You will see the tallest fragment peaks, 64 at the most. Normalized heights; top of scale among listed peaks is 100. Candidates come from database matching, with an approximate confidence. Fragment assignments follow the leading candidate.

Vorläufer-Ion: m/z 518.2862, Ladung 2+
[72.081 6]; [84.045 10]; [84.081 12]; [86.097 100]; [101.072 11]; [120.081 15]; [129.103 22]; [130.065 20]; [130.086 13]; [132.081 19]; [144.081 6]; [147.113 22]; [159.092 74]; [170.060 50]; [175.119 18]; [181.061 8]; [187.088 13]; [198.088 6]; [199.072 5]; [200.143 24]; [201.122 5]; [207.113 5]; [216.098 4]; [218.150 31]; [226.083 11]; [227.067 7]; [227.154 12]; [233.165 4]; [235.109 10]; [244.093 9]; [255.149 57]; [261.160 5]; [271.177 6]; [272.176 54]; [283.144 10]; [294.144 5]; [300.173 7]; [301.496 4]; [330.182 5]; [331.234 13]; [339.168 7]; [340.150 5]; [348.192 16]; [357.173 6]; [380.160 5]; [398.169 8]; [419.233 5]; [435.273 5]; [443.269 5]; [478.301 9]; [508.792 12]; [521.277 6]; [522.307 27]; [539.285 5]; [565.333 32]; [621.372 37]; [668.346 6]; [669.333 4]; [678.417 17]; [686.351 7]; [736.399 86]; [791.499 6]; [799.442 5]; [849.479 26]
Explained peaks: 175.119 -> y1 +R; 435.273 -> y3 +FL; 522.307 -> y4 +S; 621.372 -> y5 +V; 736.399 -> y6 +D; 849.479 -> y7 +L; 300.173 -> b2 +WL; 271.177 -> y2-NH3; 272.176 -> a2; 207.113 -> SF-CO internal; 233.165 -> FL-CO internal; 235.109 -> SF internal; 261.160 -> FL internal; 330.182 -> SFL-H2O internal; 348.192 -> SFL internal; 72.081 -> V immonium; 86.097 -> L/I immonium; 120.081 -> F immonium; 159.092 -> W immonium
Match: WLDVSFLR (firm)
Modifications: none; Theoretical neutral mass: 1034.5549 Da; Bonds covered: 6 of 7; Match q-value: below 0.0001; Source protein: DUF3558 domain-containing protein (OGH68_20900, A0ABY6I9J5); Location: 115-122; Taxon: Streptomyces peucetius; Precursor neutral mass: 1034.558 Da; Order not shown by the fragments: F6-L7
Probably mixed in: QDLLSFLAK/2 at m/z 517.80, with 147.113 -> y1; 218.150 -> y2; 244.093 -> b2; 331.234 -> y3; 478.301 -> y4; 565.333 -> y5; 678.417 -> y6; 791.499 -> y7

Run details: The sample analysed here came from Streptomyces peucetius subsp. caesius. Cleavage enzyme: trypsin. The fragmentation method was HCD, and the measurements were made on Q Exactive HF.